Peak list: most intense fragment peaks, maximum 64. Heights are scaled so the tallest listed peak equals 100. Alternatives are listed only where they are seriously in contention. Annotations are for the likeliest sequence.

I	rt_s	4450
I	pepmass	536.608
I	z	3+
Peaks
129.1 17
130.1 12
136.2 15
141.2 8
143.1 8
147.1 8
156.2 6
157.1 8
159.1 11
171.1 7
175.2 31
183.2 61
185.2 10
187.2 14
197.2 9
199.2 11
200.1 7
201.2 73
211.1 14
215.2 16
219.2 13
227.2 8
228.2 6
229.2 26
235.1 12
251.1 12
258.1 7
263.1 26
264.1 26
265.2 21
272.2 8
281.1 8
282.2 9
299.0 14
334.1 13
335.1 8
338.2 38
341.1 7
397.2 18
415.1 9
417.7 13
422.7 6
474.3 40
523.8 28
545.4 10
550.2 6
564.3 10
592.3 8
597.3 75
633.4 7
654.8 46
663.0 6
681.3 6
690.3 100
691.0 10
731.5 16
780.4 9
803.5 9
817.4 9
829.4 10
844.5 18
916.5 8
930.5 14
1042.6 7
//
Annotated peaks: y1 +R 175.2 | y2 +Y 338.2 | y4 +PE 564.3 | y6²⁺ +NR 417.7 | y7²⁺ +L 474.3 | y8²⁺ +V 523.8 | y9²⁺ +F 597.3 | y10²⁺ +D 654.8 | y11²⁺ +A 690.3 | b2 +EV 229.2 | b4 +AD 415.1 | y1-H2O 157.1 | b2-H2O 211.1 | b3-H2O 282.2 | b4-H2O 397.2 | a2 201.2 | a3 272.2 | immonium Y 136.2
Putative peptide: EVADFVLNRPEYR (prob. 0.99)
Mods: none; Monoisotopic mass: 1606.8104 Da; Explained intensity: 51%; Cleavages seen: 9 of 12; Organism: Prymnesium parvum; Precursor neutral mass: 1606.802 Da; Order taken from the database: E1-V2, N8-R9, P10-E11

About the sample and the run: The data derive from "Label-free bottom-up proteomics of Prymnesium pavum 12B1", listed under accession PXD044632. Sampled organism(s): Prymnesium parvum. Recorded for this sample: strain: 12B1; material: lyophilized cell pellet; extract: tryptic peptides (urea/SDS lysate). Enzymatic digestion was performed using trypsin. Fragment spectra were generated by HCD and measured on Orbitrap Fusion. The fragment scans are low resolution (about ±0.5 m/z).